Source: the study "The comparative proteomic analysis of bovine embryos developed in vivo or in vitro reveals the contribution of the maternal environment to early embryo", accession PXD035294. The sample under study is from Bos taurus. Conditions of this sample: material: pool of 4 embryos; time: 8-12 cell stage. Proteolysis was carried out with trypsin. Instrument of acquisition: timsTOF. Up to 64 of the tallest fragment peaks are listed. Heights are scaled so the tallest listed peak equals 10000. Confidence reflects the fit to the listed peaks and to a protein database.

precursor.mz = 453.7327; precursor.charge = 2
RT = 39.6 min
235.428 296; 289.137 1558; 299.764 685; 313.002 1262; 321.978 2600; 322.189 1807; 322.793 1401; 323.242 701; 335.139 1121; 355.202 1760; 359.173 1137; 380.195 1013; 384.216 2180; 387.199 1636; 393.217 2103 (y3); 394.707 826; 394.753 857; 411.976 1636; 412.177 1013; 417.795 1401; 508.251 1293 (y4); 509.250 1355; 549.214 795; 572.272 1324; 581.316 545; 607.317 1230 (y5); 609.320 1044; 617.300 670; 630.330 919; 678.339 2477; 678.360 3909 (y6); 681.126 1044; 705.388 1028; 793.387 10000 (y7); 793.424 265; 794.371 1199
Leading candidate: LDAVDFAR (confidence 99%)
Modified residues: none
Mass error: -10.8 ppm
Bonds covered: 5 of 7
Protein's organism: Bos taurus
Measured neutral mass: 905.451 Da
Order not shown by the fragments: F6-R8